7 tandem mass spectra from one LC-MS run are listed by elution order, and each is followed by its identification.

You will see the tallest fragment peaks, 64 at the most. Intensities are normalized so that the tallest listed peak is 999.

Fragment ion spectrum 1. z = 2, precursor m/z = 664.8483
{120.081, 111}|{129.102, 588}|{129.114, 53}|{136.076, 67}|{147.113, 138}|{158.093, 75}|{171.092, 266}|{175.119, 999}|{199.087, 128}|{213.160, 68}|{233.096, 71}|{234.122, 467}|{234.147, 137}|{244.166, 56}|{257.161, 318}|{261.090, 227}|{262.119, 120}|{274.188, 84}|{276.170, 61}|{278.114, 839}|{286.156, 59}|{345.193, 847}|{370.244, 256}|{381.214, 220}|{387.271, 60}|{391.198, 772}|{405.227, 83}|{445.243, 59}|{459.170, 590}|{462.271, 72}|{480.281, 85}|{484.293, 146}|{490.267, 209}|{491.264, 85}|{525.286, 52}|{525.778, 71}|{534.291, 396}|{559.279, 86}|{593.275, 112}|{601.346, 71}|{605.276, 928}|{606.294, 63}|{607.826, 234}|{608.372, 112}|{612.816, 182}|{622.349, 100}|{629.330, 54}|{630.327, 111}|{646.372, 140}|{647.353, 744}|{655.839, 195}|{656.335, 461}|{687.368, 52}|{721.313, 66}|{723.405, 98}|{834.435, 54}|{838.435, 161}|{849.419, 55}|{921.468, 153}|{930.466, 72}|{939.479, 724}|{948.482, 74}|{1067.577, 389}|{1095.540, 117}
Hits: {"NFKTDDKVFSK": "99%"}
Theoretical neutral mass: 1327.6772 Da; Mass error: +3.6 ppm; Matched intensity: 39%; Observed mass: 1327.682 Da; Order not shown by the fragments: none
Fragment annotation: [(147.11, "y1 +K"), (234.15, "y2 +S"), (381.21, "y3 +F"), (480.28, "y4 +V"), (608.37, "y5 +K"), (723.41, "y6 +D"), (838.44, "y7 +D"), (939.48, "y8 +T"), (1067.58, "y9 +K"), (534.29, "y9^2+"), (607.83, "y10^2+ +F"), (262.12, "b2 +NF"), (491.26, "b4 +KT"), (606.29, "b5 +D"), (721.31, "b6 +D"), (849.42, "b7 +K"), (948.48, "b8 +V"), (1095.54, "b9 +F"), (129.10, "y1-H2O"), (462.27, "y4-H2O"), (921.47, "y8-H2O"), (525.29, "y9-H2O^2+"), (525.78, "y9-NH3^2+"), (930.47, "b8-H2O"), (234.12, "a2"), (655.84, "parent-H2O^2+"), (656.34, "parent-NH3^2+"), (490.27, "internal DKVF"), (120.08, "Imm-F")]

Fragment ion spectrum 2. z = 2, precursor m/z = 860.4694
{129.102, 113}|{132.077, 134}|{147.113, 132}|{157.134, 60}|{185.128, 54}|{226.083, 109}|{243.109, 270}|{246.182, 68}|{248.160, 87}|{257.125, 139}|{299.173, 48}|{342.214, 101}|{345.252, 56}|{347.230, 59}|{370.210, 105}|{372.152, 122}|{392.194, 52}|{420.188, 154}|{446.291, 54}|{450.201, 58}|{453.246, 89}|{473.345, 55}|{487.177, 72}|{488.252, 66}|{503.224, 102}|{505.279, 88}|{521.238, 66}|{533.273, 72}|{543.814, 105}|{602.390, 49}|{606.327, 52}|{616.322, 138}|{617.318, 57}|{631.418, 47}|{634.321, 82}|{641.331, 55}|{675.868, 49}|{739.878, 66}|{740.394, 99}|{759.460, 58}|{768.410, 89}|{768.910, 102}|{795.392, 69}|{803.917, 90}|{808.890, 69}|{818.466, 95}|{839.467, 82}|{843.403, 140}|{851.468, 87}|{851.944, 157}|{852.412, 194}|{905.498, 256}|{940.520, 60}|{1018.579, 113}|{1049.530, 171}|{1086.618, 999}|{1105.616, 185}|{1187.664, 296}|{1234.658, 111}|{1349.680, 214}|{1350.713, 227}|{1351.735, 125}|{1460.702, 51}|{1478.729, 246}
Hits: {"IAGGAYTPETGAGKVVTK": "99%"}
Theoretical neutral mass: 1718.9203 Da; Mass error: +2.3 ppm; Matched intensity: 46%; Observed mass: 1718.924 Da; Order not shown by the fragments: P8-A12, G13-K14
Fragment annotation: [(147.11, "y1 +K"), (248.16, "y2 +T"), (347.23, "y3 +V"), (446.29, "y4 +V"), (631.42, "y6 +GK"), (1086.62, "y11"), (543.81, "y11^2+"), (1187.66, "y12 +T"), (1350.71, "y13 +Y"), (675.87, "y13^2+"), (768.41, "y16^2+ +GGA"), (803.92, "y17^2+ +A"), (185.13, "b2 +IA"), (299.17, "b4 +GG"), (370.21, "b5 +A"), (533.27, "b6 +Y"), (634.32, "b7 +T"), (129.10, "y1-H2O"), (157.13, "a2"), (342.21, "a5"), (505.28, "a6"), (606.33, "a7"), (851.47, "parent-H2O^2+"), (851.94, "parent-NH3^2+"), (257.13, "internal AGGA"), (768.91, "y16^2+ isotope")]
Apparently also in the isolation window: NQEDESLSSEEKVVK [z=2] - b2 243.11, y2 246.18, y3 345.25, b3 372.15, y4 473.35, b4 487.18, y5 602.39, y7 818.47, y8 905.50, y9 1018.58, y10 1105.62, y11 1234.66, y12 1349.68, y13 1478.73

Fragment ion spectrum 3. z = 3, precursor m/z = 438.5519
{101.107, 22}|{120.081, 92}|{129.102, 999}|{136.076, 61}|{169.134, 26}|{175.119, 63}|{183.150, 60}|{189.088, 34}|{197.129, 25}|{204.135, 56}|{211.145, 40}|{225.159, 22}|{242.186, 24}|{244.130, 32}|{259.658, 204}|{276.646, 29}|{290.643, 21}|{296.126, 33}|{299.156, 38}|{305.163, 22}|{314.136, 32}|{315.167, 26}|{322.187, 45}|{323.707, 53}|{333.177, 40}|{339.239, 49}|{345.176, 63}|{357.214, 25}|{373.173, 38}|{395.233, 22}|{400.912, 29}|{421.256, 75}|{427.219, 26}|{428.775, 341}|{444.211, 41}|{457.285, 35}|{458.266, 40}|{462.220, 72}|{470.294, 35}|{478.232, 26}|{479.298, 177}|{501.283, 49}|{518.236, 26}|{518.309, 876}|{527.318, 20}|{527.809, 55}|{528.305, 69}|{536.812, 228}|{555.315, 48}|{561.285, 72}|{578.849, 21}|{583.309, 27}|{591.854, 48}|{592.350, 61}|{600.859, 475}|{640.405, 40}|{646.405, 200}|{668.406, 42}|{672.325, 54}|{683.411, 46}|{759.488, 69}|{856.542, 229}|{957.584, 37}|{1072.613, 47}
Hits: {"YKDAFQVEEGK": "90%"}
Theoretical neutral mass: 1312.6299 Da; Mass error: +3.0 ppm; Matched intensity: 27%; Observed mass: 1312.634 Da; Order not shown by the fragments: Y1-A4, G10-K11
Fragment annotation: [(204.14, "y2 +GK"), (333.18, "y3 +E"), (462.22, "y4 +E"), (561.29, "y5 +V"), (345.18, "y6^2+ +Q"), (478.23, "b4"), (129.10, "y1-H2O"), (315.17, "y3-H2O"), (444.21, "y4-H2O"), (672.33, "y6-NH3"), (101.11, "Imm-K"), (120.08, "Imm-F"), (136.08, "Imm-Y")]
Apparently also in the isolation window: IKDTPIKPVFR [z=3] - y1 175.12, b2 242.19, y2 322.19, b3 357.21, y3 421.26, y4 518.31, b5 555.32, y5 646.41, y6 759.49, y7 856.54, y8 957.58, y9 1072.61

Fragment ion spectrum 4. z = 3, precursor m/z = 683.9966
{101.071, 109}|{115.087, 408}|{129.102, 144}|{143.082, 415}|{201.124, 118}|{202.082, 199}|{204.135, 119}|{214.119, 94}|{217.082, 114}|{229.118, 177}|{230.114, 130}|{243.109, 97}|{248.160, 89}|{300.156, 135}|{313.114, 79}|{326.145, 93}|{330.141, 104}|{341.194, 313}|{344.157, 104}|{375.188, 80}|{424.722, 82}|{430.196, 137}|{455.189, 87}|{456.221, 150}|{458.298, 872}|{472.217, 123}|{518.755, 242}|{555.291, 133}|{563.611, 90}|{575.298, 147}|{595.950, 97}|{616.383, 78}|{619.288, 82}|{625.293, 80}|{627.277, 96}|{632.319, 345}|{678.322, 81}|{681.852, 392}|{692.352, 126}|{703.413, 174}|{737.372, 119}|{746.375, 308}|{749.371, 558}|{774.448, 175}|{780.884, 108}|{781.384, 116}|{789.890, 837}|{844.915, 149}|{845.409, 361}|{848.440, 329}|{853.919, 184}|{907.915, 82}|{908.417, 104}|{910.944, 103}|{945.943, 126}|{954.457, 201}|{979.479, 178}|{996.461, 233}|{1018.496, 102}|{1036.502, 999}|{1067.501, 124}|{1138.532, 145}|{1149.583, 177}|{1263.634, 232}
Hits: {"AASNQSEVNIGMVGHVDHGK": "99%"}
Theoretical neutral mass: 2048.9698 Da; Mass error: -0.9 ppm; Matched intensity: 79%; Observed mass: 2048.968 Da; Order not shown by the fragments: G19-K20
Fragment annotation: [(204.14, "y2 +GK"), (341.19, "y3 +H"), (456.22, "y4 +D"), (555.29, "y5 +V"), (692.35, "y6 +H"), (749.37, "y7 +G"), (375.19, "y7^2+"), (848.44, "y8 +V"), (424.72, "y8^2+"), (979.48, "y9 +M"), (1036.50, "y10 +G"), (518.76, "y10^2+"), (1149.58, "y11 +I"), (575.30, "y11^2+"), (1263.63, "y12 +N"), (632.32, "y12^2+"), (681.85, "y13^2+ +V"), (746.38, "y14^2+ +E"), (789.89, "y15^2+ +S"), (853.92, "y16^2+ +Q"), (910.94, "y17^2+ +N"), (954.46, "y18^2+ +S"), (143.08, "b2 +AA"), (230.11, "b3 +S"), (344.16, "b4 +N"), (472.22, "b5 +Q"), (129.10, "y1-H2O"), (1018.50, "y10-H2O"), (737.37, "y14-H2O^2+"), (780.88, "y15-H2O^2+"), (781.38, "y15-NH3^2+"), (844.92, "y16-H2O^2+"), (845.41, "y16-NH3^2+"), (945.94, "y18-NH3^2+"), (326.15, "b4-H2O"), (455.19, "b5-NH3"), (115.09, "a2"), (678.32, "parent-NH3^3+"), (201.12, "internal EV-CO"), (202.08, "internal SN"), (214.12, "internal VN"), (217.08, "internal SE"), (229.12, "internal EV"), (243.11, "internal NQ"), (330.14, "internal SNQ"), (430.20, "internal SEVN"), (101.07, "Imm-Q")]

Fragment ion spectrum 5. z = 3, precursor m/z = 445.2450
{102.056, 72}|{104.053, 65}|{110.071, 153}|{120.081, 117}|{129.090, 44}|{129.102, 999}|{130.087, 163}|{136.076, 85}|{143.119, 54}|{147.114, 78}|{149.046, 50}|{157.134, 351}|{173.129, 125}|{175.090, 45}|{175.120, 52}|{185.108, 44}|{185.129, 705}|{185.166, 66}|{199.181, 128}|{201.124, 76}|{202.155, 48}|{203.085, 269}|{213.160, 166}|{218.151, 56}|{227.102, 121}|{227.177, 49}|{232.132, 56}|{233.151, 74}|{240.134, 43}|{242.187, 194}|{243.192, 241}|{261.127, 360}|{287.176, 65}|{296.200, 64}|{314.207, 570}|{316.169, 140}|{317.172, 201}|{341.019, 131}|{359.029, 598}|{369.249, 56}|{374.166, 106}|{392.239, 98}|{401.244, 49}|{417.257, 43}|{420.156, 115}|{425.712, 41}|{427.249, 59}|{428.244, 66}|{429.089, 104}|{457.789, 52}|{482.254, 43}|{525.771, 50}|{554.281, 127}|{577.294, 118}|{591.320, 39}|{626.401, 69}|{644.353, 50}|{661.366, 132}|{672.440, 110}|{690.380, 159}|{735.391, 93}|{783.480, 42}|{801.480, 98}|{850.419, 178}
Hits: {"M(+15.99)SNAIEGLNKLK": "90%"}
Theoretical neutral mass: 1332.7071 Da; Mass error: +4.5 ppm; Matched intensity: 24%; Observed mass: 1332.713 Da; Order not shown by the fragments: M1-A4, G7-L11
Fragment annotation: [(147.11, "y1 +K"), (672.44, "y6"), (801.48, "y7 +E"), (401.24, "y7^2+"), (457.79, "y8^2+ +I"), (420.16, "b4"), (129.10, "y1-H2O"), (130.09, "y1-NH3"), (242.19, "y2-H2O"), (783.48, "y7-H2O"), (392.24, "y7-H2O^2+"), (102.06, "Imm-E"), (104.05, "Imm-M")]

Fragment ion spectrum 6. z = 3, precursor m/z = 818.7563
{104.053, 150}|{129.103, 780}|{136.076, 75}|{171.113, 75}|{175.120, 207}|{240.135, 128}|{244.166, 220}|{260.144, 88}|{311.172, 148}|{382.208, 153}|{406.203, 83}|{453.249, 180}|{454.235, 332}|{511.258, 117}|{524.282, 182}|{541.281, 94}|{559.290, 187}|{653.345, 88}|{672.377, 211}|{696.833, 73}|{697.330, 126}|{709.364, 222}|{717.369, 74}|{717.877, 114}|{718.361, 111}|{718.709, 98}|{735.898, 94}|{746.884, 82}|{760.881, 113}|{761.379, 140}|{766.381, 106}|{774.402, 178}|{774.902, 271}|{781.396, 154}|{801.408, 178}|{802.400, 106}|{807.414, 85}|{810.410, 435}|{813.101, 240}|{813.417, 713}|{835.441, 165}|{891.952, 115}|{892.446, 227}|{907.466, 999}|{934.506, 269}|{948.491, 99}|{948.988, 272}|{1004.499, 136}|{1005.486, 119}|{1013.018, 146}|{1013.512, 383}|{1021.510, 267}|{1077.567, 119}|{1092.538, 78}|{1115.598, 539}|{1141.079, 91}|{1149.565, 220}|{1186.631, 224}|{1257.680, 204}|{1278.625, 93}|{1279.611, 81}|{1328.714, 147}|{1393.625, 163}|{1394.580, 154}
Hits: {"LGMKELYVKNEGANPTGSFKDR": "99%"}
Theoretical neutral mass: 2453.2373 Da; Mass error: +4.0 ppm; Matched intensity: 50%; Observed mass: 2453.247 Da; Order not shown by the fragments: L1-G2, M3-K4, G17-D21
Fragment annotation: [(175.12, "y1 +R"), (709.36, "y6"), (810.41, "y7 +T"), (907.47, "y8 +P"), (454.24, "y8^2+"), (1021.51, "y9 +N"), (511.26, "y9^2+"), (1092.54, "y10 +A"), (1149.57, "y11 +G"), (1278.63, "y12 +E"), (696.83, "y13^2+ +N"), (760.88, "y14^2+ +K"), (891.95, "y16^2+ +YV"), (948.49, "y17^2+ +L"), (1013.02, "y18^2+ +E"), (171.11, "b2 +LG"), (559.29, "b5 +MKE"), (672.38, "b6 +L"), (835.44, "b7 +Y"), (934.51, "b8 +V"), (653.35, "b11^2+ +KNE"), (717.37, "b13^2+ +GA"), (774.40, "b14^2+ +N"), (1004.50, "y9-NH3"), (801.41, "y15-H2O^2+"), (541.28, "b5-H2O"), (260.14, "internal MK"), (104.05, "Imm-M"), (136.08, "Imm-Y"), (717.88, "b13^2+ isotope"), (761.38, "y14^2+ isotope"), (774.90, "b14^2+ isotope"), (892.45, "y16^2+ isotope")]

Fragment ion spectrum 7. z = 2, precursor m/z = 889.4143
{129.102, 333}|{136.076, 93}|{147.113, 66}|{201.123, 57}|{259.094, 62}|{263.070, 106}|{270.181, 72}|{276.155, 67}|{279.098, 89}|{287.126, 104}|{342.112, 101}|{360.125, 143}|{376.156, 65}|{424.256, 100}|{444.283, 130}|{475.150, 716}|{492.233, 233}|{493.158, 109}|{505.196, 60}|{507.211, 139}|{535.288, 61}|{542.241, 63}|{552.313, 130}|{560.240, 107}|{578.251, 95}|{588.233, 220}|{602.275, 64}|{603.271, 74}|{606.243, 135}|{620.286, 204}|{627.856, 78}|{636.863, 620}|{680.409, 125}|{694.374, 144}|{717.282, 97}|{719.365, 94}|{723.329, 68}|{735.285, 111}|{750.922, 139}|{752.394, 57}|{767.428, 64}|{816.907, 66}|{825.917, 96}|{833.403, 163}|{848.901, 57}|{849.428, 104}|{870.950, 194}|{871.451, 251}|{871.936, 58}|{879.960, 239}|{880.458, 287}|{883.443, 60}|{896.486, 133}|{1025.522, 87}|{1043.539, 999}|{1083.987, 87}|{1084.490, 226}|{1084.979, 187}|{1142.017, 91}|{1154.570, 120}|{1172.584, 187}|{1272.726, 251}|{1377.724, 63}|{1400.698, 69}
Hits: {"ETM(+15.99)DLEPLNVQKSEE": "99%"}
Theoretical neutral mass: 1776.8088 Da; Mass error: +3.0 ppm; Matched intensity: 47%; Observed mass: 1776.814 Da; Order not shown by the fragments: E1-M3, P7-L8, K12-E15
Fragment annotation: [(492.23, "y4"), (620.29, "y5 +Q"), (719.37, "y6 +V"), (833.40, "y7 +N"), (1043.54, "y9 +PL"), (1172.58, "y10 +E"), (1400.70, "y12 +DL"), (493.16, "b4"), (606.24, "b5 +L"), (735.29, "b6 +E"), (259.09, "y2-H2O"), (602.28, "y5-H2O"), (603.27, "y5-NH3"), (1025.52, "y9-H2O"), (1154.57, "y10-H2O"), (360.13, "b3-H2O"), (475.15, "b4-H2O"), (588.23, "b5-H2O"), (717.28, "b6-H2O"), (578.25, "a5"), (263.07, "internal M(+15.99)D"), (376.16, "internal M(+15.99)DL"), (424.26, "internal PLNV"), (505.20, "internal M(+15.99)DLE"), (552.31, "internal PLNVQ"), (680.41, "internal PLNVQK")]

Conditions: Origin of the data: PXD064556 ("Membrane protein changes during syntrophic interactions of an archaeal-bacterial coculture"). The study's record names Nitratidesulfovibrio vulgaris str. Hildenborough and Methanococcus maripaludis S2. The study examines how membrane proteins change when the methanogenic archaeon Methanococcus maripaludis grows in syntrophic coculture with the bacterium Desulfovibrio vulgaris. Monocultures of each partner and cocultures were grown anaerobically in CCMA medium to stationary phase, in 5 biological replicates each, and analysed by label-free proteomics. Digestion of the proteins employed trypsin. Acquisition: HCD on Orbitrap Exploris 480.